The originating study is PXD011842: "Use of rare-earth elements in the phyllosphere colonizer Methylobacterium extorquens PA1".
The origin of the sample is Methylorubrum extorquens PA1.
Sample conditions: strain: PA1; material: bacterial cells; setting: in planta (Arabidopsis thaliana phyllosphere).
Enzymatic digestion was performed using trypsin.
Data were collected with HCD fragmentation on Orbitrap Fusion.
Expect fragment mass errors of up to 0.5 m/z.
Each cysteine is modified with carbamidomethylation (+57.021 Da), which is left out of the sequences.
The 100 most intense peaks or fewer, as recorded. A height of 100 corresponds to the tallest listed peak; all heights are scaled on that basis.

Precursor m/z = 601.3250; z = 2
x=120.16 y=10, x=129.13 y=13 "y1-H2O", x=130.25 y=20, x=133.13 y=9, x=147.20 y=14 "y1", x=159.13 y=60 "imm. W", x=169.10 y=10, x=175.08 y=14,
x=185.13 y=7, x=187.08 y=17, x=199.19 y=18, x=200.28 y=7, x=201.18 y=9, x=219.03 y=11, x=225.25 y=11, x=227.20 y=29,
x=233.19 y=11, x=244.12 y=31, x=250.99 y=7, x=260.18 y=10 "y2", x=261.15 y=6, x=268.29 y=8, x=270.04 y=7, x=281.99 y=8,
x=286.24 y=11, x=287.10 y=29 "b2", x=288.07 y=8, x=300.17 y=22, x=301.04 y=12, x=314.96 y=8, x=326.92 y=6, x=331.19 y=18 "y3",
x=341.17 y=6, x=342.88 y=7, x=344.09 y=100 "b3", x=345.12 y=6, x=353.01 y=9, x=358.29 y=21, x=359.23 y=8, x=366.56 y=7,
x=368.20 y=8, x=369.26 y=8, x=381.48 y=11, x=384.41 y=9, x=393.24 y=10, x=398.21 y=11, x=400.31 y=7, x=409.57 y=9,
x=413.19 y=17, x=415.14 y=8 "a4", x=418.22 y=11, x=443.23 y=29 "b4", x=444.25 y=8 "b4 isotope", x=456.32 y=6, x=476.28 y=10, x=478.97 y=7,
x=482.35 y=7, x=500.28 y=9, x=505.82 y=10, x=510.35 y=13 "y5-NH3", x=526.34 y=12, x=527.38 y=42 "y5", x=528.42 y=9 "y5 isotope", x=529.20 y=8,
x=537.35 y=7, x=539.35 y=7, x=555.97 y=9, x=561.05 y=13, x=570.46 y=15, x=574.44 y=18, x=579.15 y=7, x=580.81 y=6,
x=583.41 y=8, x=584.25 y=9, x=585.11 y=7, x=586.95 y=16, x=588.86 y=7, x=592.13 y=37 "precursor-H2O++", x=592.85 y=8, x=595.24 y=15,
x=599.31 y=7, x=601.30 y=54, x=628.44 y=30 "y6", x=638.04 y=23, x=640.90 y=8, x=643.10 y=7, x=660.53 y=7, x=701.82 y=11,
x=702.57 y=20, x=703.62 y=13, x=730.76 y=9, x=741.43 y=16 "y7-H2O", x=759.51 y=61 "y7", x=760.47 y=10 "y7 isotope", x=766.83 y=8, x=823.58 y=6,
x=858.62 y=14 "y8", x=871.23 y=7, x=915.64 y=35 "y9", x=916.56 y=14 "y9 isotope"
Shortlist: {"(+43.01)-GWGVMTPVAIK": 0.85}
Modified residues: carbamylation on the N-terminus; Calculated mass: 1200.6325 Da; Bond coverage: 8 of 10; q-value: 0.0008; Precursor neutral mass: 1200.635 Da; Order not fixed by the main ion series: G1-W2, P7-V8